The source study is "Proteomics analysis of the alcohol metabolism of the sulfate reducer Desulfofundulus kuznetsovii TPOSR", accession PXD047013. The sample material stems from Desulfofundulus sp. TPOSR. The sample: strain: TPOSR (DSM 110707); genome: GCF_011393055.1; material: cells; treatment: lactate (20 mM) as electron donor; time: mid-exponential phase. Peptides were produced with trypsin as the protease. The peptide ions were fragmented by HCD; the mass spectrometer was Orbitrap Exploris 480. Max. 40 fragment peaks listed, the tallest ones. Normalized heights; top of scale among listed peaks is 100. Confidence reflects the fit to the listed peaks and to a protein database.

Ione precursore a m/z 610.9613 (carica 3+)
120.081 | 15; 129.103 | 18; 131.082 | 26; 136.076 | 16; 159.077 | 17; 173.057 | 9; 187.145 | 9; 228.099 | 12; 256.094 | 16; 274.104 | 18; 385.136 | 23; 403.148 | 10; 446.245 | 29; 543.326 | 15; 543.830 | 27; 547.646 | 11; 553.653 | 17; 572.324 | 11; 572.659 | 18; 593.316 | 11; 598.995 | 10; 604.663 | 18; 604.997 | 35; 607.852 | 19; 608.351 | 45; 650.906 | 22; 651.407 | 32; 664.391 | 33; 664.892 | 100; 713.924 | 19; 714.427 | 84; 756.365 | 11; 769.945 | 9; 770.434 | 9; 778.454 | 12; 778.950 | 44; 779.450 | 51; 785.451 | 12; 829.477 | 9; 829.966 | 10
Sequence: SADQWKMDIYFPMAK - probable
Modifications: none; Molecular formula: C84H123N19O23S2; Theoretical neutral mass: 1829.8481 Da; Precursor error: +7.6 ppm; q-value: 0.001; Precursor neutral mass: 1829.862 Da; Peptide ends: one end was not made by the enzyme
What each peak is: 120.081: imm. F; 129.103: y1-H2O; 131.082: a2; 136.076: imm. Y; 159.077: b2; 256.094: b3-H2O; 274.104: b3; 385.136: b4-NH3; 446.245: y4; 593.316: y5